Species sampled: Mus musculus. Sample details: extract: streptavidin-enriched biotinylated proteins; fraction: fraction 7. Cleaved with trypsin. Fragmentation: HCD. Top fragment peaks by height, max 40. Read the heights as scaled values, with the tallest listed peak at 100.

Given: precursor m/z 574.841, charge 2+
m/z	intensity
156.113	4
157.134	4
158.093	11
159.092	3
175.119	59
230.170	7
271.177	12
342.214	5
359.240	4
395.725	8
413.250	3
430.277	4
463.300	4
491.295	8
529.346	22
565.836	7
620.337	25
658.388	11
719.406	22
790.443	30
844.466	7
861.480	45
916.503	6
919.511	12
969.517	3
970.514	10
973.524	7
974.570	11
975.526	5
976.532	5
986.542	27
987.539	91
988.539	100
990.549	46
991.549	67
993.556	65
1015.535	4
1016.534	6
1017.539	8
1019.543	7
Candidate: (tmtpro)-WEVAALR
Est. probability: 0.99
Molecular formula: C47[13C]7H86N12[15N]2O13; Bonds covered: 6 of 6; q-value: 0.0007; Protein match: Cytochrome b-c1 complex subunit 2, mitochondrial (Uqcrc2, Q9DB77); Residues: 149-155; Organism: Mus musculus; Neutral mass: 1147.667 Da
Assignments:
  158.093 y1-NH3
  159.092 W immonium
  175.119 y1
  271.177 y2-NH3
  342.214 y3-NH3
  359.240 y3
  413.250 y4-NH3
  430.277 y4
  463.300 a1
  491.295 b1
  529.346 y5
  565.836 precursor-H2O++
  620.337 b2
  658.388 y6
  719.406 b3
  790.443 b4
  861.480 b5
  974.570 b6